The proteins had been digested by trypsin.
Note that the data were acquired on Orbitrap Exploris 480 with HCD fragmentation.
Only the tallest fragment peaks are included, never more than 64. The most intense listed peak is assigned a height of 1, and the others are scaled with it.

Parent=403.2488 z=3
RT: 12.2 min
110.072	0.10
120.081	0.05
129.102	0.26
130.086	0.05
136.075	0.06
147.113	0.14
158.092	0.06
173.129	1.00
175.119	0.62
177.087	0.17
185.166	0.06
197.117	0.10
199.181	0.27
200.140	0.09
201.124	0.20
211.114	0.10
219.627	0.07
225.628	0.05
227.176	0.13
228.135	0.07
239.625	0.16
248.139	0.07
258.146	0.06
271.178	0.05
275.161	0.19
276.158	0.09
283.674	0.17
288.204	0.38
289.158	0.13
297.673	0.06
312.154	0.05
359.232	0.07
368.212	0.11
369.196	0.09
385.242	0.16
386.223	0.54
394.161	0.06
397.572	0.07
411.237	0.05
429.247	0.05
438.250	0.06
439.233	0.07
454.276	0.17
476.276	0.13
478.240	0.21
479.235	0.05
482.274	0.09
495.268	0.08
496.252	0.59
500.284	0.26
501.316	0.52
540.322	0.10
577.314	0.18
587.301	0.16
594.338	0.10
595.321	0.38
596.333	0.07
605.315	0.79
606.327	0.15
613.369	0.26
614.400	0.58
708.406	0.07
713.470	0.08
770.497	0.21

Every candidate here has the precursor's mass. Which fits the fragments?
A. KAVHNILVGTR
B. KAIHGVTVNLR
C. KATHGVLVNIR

Selected: C, KATHGVLVNIR. Matched ions (b and y): 3 for A, 5 for B and 15 for C.

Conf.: 98%
Annotated peaks: y1 (175.119), y2 (288.204), y4 (501.316), y5 (614.400), y6 (713.470), y7 (770.497), y8²⁺ (454.276), y10²⁺ (540.322), b2 (200.140), b4 (438.250), b4²⁺ (219.627), b5 (495.268), b5²⁺ (248.139), b6 (594.338), b6²⁺ (297.673), y1-NH3 (158.092), y2-NH3 (271.178), b4-NH3²⁺ (211.114), b5-NH3 (478.240), b5-NH3²⁺ (239.625), b6-NH3 (577.314), b6-NH3²⁺ (289.158), p-NH3³⁺ (397.572), imm. H (110.072)
Apparently also in the isolation window: KAQTAIVGTYR, 3+, precursor 403.23. Ions: b4 (429.247), y3 (439.233), y4 (496.252), b5 (500.284), y5 (595.321), b6 (613.369), y6 (708.406)